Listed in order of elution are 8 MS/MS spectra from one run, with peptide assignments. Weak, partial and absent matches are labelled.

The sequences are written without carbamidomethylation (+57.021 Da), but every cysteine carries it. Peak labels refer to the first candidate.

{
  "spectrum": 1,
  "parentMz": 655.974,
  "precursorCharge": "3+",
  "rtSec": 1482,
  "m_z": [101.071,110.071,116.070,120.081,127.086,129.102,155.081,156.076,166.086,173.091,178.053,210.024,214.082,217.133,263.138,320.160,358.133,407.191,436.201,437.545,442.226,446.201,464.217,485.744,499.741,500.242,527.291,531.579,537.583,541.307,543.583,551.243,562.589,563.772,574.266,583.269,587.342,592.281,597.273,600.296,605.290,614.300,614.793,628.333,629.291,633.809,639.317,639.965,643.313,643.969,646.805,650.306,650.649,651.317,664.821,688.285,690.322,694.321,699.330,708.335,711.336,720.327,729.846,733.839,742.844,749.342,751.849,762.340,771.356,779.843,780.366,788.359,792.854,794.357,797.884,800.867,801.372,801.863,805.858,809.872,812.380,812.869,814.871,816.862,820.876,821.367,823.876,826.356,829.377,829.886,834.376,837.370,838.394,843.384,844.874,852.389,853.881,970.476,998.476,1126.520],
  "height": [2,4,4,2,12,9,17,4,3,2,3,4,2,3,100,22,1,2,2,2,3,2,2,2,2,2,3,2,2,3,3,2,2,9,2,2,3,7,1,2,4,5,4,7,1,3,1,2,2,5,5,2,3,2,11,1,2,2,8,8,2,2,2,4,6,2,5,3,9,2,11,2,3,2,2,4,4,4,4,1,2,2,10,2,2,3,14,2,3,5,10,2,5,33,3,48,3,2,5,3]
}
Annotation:
166.086  y1 +F
263.138  y2 +P
320.160  y3 +G
407.191  y4 +S
464.217  y5 +G
551.243  y6 +S
574.266  b4
711.336  b5 +H
812.380  b6 +T
998.476  b8 +SV
499.741  b8++
563.772  b9++ +Q
614.300  b10++ +T
664.821  b11++ +T
708.335  b12++ +S
751.849  b13++ +S
780.366  b14++ +G
823.876  b15++ +S
852.389  b16++ +G
446.201  y5-H2O
605.290  b10-H2O++
699.330  b12-H2O++
742.844  b13-H2O++
771.356  b14-H2O++
814.871  b15-H2O++
843.384  b16-H2O++
650.306  parent-NH3+++
127.086  int. GP-CO
155.081  int. GP
101.071  Q immonium
110.071  H immonium
120.081  F immonium
500.242  b8++ M+1
Proposed sequence: KCERHTSVQTTSSGSGPF, confident, 99%
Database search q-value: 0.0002; Observed mass: 1964.900 Da; Order not shown by the fragments: K1-R4, S7-V8

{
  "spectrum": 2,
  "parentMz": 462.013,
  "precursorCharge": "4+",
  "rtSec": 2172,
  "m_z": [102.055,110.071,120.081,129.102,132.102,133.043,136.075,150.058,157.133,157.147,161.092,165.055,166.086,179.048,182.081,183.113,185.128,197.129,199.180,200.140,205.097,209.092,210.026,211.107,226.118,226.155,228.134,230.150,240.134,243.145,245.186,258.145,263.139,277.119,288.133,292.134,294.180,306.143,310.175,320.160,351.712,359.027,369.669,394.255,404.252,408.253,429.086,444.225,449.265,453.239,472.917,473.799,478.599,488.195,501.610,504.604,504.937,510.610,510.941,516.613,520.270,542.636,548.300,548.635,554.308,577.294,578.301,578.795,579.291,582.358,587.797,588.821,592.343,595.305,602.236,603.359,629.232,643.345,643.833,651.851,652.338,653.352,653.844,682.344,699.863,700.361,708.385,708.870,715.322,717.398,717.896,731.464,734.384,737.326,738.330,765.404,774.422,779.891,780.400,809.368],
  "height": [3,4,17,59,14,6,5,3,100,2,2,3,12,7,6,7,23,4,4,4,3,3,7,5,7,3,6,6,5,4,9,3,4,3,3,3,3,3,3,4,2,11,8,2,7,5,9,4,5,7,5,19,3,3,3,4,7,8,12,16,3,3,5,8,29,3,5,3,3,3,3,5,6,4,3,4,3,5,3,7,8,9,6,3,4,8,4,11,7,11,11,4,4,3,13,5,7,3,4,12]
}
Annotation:
132.102  y1 +L
245.186  y2 +I
731.464  y6
473.799  y8++ +SK
588.821  y10++ +DD
653.352  y11++ +E
717.398  y12++ +K
478.599  y12+++
774.422  y13++ +N
516.613  y13+++
554.308  y14+++ +L
185.128  b2 +AI
708.385  y12-H2O++
765.404  y13-H2O++
157.133  a2
488.195  int. KEDD
102.055  E immonium
717.896  y12++ M+1
Proposed sequence: AILNKEDDSKEKTKIL, confident, 99%
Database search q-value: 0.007; Observed mass: 1844.023 Da; Order not shown by the fragments: A1-I2, S9-K10, E11-K14

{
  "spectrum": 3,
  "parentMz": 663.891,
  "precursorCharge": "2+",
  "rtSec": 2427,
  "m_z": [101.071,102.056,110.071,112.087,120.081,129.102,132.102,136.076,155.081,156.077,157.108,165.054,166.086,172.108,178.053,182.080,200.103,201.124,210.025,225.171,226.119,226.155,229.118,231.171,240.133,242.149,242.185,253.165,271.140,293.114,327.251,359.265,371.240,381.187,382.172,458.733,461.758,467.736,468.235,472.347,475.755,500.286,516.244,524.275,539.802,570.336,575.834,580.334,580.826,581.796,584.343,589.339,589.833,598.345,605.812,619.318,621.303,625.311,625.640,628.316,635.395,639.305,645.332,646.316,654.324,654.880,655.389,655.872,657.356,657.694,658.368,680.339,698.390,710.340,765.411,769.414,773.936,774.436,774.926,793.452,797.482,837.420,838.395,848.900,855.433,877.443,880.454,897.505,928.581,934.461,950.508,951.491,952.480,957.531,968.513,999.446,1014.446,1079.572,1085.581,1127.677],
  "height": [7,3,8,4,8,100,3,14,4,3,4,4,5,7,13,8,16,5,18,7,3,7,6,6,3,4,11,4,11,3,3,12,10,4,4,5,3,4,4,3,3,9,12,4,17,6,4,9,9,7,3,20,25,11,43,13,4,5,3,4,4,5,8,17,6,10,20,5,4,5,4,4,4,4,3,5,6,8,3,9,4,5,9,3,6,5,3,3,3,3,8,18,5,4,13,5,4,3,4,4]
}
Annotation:
132.102  y1 +L
231.171  y2 +V
359.265  y3 +K
472.347  y4 +I
928.581  y8
1127.677  y10 +AQ
200.103  b2 +QA
271.140  b3 +A
855.433  b8
968.513  b9 +I
598.345  b11++ +KV
381.187  b4-H2O
382.172  b4-NH3
639.305  b6-NH3
710.340  b7-NH3
837.420  b8-H2O
838.395  b8-NH3
950.508  b9-H2O
951.491  b9-NH3
475.755  b9-H2O++
1079.572  b10-NH3
539.802  b10-H2O++
589.339  b11-H2O++
589.833  b11-NH3++
101.071  a1
172.108  a2
654.880  parent-H2O++
102.056  E immonium
Proposed sequence: QAAQKEAQIKVL, confident, 99%
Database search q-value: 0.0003; Observed mass: 1325.767 Da; Order not shown by the fragments: Q1-A2, K5-Q8

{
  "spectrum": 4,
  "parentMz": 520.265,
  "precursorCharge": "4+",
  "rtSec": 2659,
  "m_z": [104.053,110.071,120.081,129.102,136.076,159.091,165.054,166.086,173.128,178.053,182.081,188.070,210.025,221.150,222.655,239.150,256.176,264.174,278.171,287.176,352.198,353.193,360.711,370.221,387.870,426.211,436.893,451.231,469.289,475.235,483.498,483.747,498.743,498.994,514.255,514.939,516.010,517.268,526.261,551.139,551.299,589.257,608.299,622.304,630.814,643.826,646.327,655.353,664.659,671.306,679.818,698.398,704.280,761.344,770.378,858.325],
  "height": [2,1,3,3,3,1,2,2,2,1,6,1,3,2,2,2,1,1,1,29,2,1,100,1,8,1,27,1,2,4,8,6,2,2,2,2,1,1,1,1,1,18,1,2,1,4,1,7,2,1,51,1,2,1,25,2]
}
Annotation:
166.086  y1 +F
451.231  y3 +RE
360.711  y5++ +LR
526.261  y8++ +SED
436.893  y10+++ +TR
475.235  y11+++ +D
608.299  y15+++
256.176  b2 +VR
370.221  b3 +N
469.289  b4 +V
655.353  b6 +AD
770.378  b7 +D
622.304  b11++
679.818  b12++ +D
352.198  y5-NH3++
646.327  y10-NH3++
761.344  y12-NH3++
239.150  b2-NH3
120.081  b2-NH3++
353.193  b3-NH3
671.306  b12-NH3++
516.010  parent-NH3++++
Proposed sequence: VRNVADDTRSEDLRREF, confident, 99%
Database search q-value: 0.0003; Observed mass: 2077.031 Da; Order not shown by the fragments: V1-R2, A5-D6, T8-R9, S10-E11, L13-R14, R15-E16

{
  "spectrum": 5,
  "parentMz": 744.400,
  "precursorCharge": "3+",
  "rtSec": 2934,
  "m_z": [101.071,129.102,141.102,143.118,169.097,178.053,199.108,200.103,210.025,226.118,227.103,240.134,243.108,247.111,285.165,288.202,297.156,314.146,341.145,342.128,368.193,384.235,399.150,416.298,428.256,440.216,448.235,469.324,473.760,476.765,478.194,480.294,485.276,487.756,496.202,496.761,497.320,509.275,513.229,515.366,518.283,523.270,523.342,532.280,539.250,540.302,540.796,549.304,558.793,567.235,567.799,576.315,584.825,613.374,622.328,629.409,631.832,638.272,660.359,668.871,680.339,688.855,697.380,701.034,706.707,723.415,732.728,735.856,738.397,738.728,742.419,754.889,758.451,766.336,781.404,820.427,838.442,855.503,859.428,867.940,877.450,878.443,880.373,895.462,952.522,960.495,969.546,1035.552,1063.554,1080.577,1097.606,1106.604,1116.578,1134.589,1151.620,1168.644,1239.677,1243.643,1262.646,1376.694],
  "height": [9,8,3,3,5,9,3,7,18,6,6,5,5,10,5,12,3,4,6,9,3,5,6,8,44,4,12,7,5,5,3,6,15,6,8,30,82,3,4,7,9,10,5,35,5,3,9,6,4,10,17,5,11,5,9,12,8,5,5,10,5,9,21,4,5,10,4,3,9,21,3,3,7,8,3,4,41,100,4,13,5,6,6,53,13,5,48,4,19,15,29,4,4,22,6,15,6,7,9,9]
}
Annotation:
288.202  y2 +RL
416.298  y3 +K
515.366  y4 +V
629.409  y5 +N
758.451  y6 +E
855.503  y7 +P
428.256  y7++
969.546  y8 +N
485.276  y8++
1097.606  y9 +Q
549.304  y9++
1168.644  y10 +A
584.825  y10++
1239.677  y11 +A
668.871  y12++ +P
697.380  y13++ +G
754.889  y14++ +D
867.940  y16++ +PE
285.165  b2 +QR
384.235  b3 +V
497.320  b4 +I
723.415  b6 +PE
838.442  b7 +D
895.462  b8 +G
448.235  b8++
496.761  b9++ +P
1063.554  b10 +A
532.280  b10++
1134.589  b11 +A
567.799  b11++
1262.646  b12 +Q
631.832  b12++
1376.694  b13 +N
688.855  b13++
952.522  y8-NH3
476.765  y8-NH3++
1080.577  y9-NH3
540.302  y9-H2O++
540.796  y9-NH3++
1151.620  y10-NH3
576.315  y10-NH3++
660.359  y12-NH3++
859.428  y16-NH3++
480.294  b4-NH3
820.427  b7-H2O
877.450  b8-H2O
878.443  b8-NH3
487.756  b9-H2O++
523.270  b10-H2O++
1116.578  b11-H2O
558.793  b11-H2O++
680.339  b13-NH3++
101.071  a1
469.324  a4
1035.552  a10
738.397  parent-H2O+++
738.728  parent-NH3+++
141.102  int. PA-CO
169.097  int. PA
199.108  int. PE-CO
200.103  int. AQ
226.118  int. GPA
227.103  int. PE
240.134  int. PAA
243.108  int. QN
297.156  int. GPAA
314.146  int. AQN
341.145  int. NPE
342.128  int. PED
368.193  int. PAAQ
399.150  int. PEDG
440.216  int. PENV
496.202  int. PEDGP
Proposed sequence: QRVIPEDGPAAQNPENVKRL, confident, 99%
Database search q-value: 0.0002; Observed mass: 2230.178 Da; Order not shown by the fragments: Q1-R2, P5-E6, R19-L20

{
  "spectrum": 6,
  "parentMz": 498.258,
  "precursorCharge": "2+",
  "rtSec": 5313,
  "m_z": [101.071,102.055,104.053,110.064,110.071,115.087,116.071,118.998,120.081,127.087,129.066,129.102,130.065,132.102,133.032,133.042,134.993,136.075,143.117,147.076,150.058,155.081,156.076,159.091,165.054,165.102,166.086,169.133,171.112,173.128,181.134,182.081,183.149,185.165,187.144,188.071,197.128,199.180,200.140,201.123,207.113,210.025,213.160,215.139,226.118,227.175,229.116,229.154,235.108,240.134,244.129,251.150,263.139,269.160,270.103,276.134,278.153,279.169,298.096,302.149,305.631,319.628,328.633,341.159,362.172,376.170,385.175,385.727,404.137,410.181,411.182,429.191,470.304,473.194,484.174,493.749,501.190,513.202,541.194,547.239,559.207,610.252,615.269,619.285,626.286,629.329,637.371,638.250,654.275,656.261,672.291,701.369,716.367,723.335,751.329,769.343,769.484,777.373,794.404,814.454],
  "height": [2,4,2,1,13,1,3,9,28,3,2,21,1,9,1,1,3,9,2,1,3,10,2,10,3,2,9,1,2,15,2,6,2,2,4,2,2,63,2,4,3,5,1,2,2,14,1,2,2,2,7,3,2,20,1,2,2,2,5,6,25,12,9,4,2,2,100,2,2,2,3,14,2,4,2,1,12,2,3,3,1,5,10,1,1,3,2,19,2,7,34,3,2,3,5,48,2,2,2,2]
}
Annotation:
132.102  y1 +L
269.160  y2 +H
429.191  y3 +C
615.269  y4 +W
672.291  y5 +G
769.343  y6 +P
385.175  y6++
227.175  b2 +LL
251.150  y2-H2O
411.182  y3-H2O
199.180  a2
127.087  int. PG-CO
155.081  int. PG
270.103  int. CH-CO
298.096  int. CH
341.159  int. PGW
404.137  int. GWC
484.174  int. WCH
501.190  int. PGWC
541.194  int. GWCH
638.250  int. PGWCH
110.071  H immonium
133.042  C(cam) immonium
159.091  W immonium
Proposed sequence: LLPGWCHL, confident, 98%
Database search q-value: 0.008; Observed mass: 994.501 Da; Order not shown by the fragments: none

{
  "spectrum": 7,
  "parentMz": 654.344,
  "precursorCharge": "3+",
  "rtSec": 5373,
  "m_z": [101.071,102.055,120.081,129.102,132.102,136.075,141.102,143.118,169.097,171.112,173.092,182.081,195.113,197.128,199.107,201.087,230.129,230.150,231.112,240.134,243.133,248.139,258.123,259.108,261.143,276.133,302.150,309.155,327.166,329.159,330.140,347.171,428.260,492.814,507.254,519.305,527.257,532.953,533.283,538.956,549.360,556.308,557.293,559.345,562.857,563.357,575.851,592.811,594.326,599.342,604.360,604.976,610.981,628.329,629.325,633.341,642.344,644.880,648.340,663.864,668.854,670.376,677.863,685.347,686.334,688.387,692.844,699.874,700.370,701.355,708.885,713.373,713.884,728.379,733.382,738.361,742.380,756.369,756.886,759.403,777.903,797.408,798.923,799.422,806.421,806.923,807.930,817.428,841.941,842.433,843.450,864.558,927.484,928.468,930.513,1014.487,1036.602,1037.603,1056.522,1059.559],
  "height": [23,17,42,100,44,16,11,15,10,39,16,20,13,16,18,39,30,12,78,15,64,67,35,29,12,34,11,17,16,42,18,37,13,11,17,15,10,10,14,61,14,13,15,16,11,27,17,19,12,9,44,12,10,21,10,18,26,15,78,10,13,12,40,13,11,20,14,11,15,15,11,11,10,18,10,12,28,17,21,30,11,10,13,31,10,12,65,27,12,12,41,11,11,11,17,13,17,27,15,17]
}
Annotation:
132.102  y1 +L
261.143  y2 +E
559.345  y5 +KVA
688.387  y6 +E
817.428  y7 +E
930.513  y8 +L
1059.559  y9 +E
594.326  y10++ +K
708.885  y12++ +QT
759.403  y13++ +T
807.930  y14++ +P
538.956  y14+++
843.450  y15++ +A
276.133  b2 +QF
347.171  b3 +A
243.133  y2-H2O
670.376  y6-H2O
799.422  y7-H2O
699.874  y12-H2O++
700.370  y12-NH3++
798.923  y14-H2O++
258.123  b2-H2O
259.108  b2-NH3
329.159  b3-H2O
330.140  b3-NH3
527.257  b5-H2O
756.369  b7-H2O
1014.487  b9-NH3
507.254  b9-H2O++
692.844  b12-H2O++
756.886  b13-H2O++
806.421  b14-H2O++
841.941  b15-H2O++
842.433  b15-NH3++
101.071  a1
248.139  a2
648.340  parent-H2O+++
141.102  int. AP-CO
143.118  int. VA-CO
169.097  int. AP
171.112  int. VA
173.092  int. AE-CO
199.107  int. PT
201.087  int. AE
230.150  int. TK
309.155  int. PTQ-H2O
327.166  int. PTQ
556.308  int. PTQTK
685.347  int. PTQTKE
102.055  E immonium
120.081  F immonium
806.923  b14-H2O++ M+1
Proposed sequence: QFAPTQTKELEEKVAEL, confident, 99%
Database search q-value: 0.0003; Observed mass: 1960.010 Da; Order not shown by the fragments: Q1-F2, Q6-T7, K13-A15

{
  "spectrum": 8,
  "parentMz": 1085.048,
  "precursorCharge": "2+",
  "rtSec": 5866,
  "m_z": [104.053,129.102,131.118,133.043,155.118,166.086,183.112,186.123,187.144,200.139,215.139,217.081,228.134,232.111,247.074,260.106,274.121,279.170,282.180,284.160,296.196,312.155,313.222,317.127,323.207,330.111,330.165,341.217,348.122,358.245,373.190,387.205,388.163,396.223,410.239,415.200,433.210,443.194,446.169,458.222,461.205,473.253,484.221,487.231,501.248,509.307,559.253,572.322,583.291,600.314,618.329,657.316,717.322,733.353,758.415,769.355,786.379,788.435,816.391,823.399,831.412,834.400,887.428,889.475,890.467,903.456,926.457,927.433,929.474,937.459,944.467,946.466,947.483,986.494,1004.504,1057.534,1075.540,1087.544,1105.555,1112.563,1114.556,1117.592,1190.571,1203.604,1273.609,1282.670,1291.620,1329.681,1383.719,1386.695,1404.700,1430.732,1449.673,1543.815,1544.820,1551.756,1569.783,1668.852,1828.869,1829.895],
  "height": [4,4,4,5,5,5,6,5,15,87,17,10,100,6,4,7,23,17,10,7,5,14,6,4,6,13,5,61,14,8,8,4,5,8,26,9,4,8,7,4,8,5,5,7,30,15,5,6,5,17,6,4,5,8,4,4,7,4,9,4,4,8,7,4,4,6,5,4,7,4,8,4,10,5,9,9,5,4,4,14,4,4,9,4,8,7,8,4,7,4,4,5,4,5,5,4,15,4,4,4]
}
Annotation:
166.086  y1 +F
279.170  y2 +L
1112.563  y10
1282.670  y12 +GI
1383.719  y13 +T
1569.783  y15 +GE
1668.852  y16 +V
1828.869  y17 +C
228.134  b2 +NI
341.217  b3 +L
501.248  b4 +C
600.314  b5 +V
786.379  b7 +GE
887.428  b8 +T
1057.534  b10 +GI
1114.556  b11 +G
1329.681  b13 +KS
1430.732  b14 +T
1543.815  b15 +L
1551.756  y15-H2O
323.207  b3-H2O
484.221  b4-NH3
583.291  b5-NH3
769.355  b7-NH3
937.459  b18-NH3++
200.139  a2
313.222  a3
473.253  a4
572.322  a5
186.123  int. GK
187.144  int. TL-CO
215.139  int. TL
217.081  int. DT
232.111  int. CV-CO
247.074  int. MD
260.106  int. CV
274.121  int. LC
312.155  int. DTL-H2O
317.127  int. CVG
330.111  int. MDT-H2O
330.165  int. DTL
348.122  int. MDT
373.190  int. LCV
387.205  int. ILC
433.210  int. STLM
446.169  int. CVGE
461.205  int. TLMD
104.053  M immonium
133.043  C(cam) immonium
1544.820  b15 M+1
Proposed sequence: NILCVGETGIGKSTLMDTLF, possible, 50%; NILCVGETGLGKSTLMDTLF, possible, 50%
Leucine and isoleucine cannot be told apart here.
Observed mass: 2168.081 Da

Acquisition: Sample organism: Homo sapiens. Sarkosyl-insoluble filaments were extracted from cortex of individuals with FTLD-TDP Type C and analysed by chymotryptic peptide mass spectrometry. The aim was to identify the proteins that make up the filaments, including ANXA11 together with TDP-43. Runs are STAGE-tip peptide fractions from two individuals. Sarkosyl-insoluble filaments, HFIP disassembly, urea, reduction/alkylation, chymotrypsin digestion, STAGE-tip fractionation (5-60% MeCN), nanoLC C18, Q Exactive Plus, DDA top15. The digest was prepared with chymotrypsin. MS instrument: Q Exactive Plus | fragmentation: HCD.